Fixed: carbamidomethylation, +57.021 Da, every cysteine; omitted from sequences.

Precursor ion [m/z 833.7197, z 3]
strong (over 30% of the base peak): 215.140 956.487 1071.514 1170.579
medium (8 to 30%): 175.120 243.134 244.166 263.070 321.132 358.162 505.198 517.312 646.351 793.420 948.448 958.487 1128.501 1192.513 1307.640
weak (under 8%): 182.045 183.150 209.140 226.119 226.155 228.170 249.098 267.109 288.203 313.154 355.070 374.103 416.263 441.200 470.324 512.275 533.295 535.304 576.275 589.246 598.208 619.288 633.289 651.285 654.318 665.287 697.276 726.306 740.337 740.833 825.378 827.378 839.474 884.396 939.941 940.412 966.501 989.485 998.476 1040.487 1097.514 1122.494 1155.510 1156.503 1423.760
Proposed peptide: LEDM(ox)VKDSEEHVDYFETQLR
Match probability: 0.99
Chemical formula: C107H163N27O40S
Intensity explained: 65%
Bonds covered: 15 of 19
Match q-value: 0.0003
Protein's organism: Nitrospira moscoviensis
Order taken from the database: L1-E2, D7-E10
Annotated peaks: y(1) 175.120 | y(2) 288.203 | y(3) 416.263 | y(4) 517.312 | y(5) 646.351 | y(6) 793.420 | y(7) 956.487 | y(8) 1071.514 | y(9) 1170.579 | y(10) 1307.640 | y(10)^2 654.318 | y(14)^2 884.396 | y(15)^2 948.448 | b(2) 243.134 | b(3) 358.162 | b(4) 505.198 | b(10) 1192.513 | b(11)^2 665.287 | b(4)-CH4SO 441.200 | a(2) 215.140 | int. VK 228.170 | int. EH-H2O 249.098 | int. DM(ox) 263.070 | int. EH 267.109

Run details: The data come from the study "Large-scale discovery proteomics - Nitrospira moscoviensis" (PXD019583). Sample organism: Nitrospira moscoviensis. The sample: strain: M-1; genome: NZ_CP011801.1; material: cells; medium: NOB mineral salts medium with nitrite; setting: membrane bioreactor, steady state; extract: membrane protein fraction (DDM solubilised). Digestion of the proteins employed trypsin. Instrument of acquisition: Q Exactive.